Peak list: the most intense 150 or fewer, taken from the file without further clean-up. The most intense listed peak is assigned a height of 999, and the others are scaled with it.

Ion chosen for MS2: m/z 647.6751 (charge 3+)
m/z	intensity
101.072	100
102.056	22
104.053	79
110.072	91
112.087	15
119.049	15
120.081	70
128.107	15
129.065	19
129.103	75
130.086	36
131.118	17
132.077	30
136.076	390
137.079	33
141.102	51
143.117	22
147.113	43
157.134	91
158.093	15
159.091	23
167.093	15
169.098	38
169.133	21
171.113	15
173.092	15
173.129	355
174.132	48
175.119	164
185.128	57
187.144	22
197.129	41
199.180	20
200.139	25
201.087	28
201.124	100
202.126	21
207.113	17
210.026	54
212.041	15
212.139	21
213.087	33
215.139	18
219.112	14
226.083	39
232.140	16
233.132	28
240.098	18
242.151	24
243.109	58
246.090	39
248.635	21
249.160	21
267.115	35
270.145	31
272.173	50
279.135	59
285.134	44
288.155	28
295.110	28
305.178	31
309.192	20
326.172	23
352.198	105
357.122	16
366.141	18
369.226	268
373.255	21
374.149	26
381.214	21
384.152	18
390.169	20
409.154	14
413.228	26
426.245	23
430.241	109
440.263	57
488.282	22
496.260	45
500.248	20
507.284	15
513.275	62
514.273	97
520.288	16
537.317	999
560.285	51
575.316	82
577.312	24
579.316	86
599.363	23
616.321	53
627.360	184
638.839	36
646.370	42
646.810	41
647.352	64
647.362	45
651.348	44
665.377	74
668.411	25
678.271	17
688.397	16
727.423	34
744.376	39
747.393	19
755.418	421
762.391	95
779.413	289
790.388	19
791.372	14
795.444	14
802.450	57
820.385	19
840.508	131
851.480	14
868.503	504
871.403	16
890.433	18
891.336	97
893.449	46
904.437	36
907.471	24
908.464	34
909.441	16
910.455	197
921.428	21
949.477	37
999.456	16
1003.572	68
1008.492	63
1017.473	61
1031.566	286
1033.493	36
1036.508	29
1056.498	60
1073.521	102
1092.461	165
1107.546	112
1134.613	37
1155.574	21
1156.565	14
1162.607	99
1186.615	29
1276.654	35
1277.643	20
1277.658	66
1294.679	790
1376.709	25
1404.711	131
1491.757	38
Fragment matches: 101.072 = immonium Q, 104.053 = immonium M, 112.087 = immonium R-NH3, 136.076 = immonium Y, 137.079 = immonium Y 13C, 141.102 = internal-PA-CO, 158.093 = y(1)-NH3, 169.098 = internal-PA, 175.119 = y(1), 187.144 = internal-TL-CO, 197.129 = internal-TL-H2O, 215.139 = internal-TL, 242.151 = internal-LQ, 243.109 = internal-NQ, 246.090 = internal-MN, 248.635 = b(4)-H2O++, 267.115 = internal-YM-CO, 272.173 = y(2), 295.110 = internal-YM, 305.178 = b(5)-H2O++, 352.198 = y(3)-NH3, 369.226 = y(3), 374.149 = internal-MNQ, 409.154 = internal-YMN, 413.228 = b(3), 426.245 = b(7)-NH3++, 440.263 = y(4), 496.260 = b(4)-H2O, 507.284 = b(8)-H2O++, 514.273 = b(4), 520.288 = y(5)-NH3, 537.317 = y(5), 599.363 = a(5), 627.360 = b(5), 665.377 = y(6), 727.423 = a(6), 755.418 = b(6), 762.391 = y(7)-NH3, 779.413 = y(7), 840.508 = a(7), 851.480 = b(7)-NH3, 868.503 = b(7), 910.455 = y(8), 1003.572 = a(8), 1031.566 = b(8), 1056.498 = y(9)-NH3, 1073.521 = y(9), 1134.613 = a(9), 1162.607 = b(9), 1186.615 = y(10), 1276.654 = b(10), 1376.709 = a(11), 1404.711 = b(11)
Peptide call: RQQTLQLYMNQPAPPR (very high, 99%)
Modified residues: none | Mass error: -0.8 ppm | Explained intensity: 55% | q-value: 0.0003 | Order taken from the database: R1-Q3

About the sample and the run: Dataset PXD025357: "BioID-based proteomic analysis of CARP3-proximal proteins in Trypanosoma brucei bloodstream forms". Sample: Trypanosoma brucei. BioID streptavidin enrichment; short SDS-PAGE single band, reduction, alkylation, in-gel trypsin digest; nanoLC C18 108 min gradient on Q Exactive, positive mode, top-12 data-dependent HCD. The sample was digested using trypsin. For these measurements the instrument was Q Exactive. Fragments with a clear isotope pattern were recalculated as singly charged ions.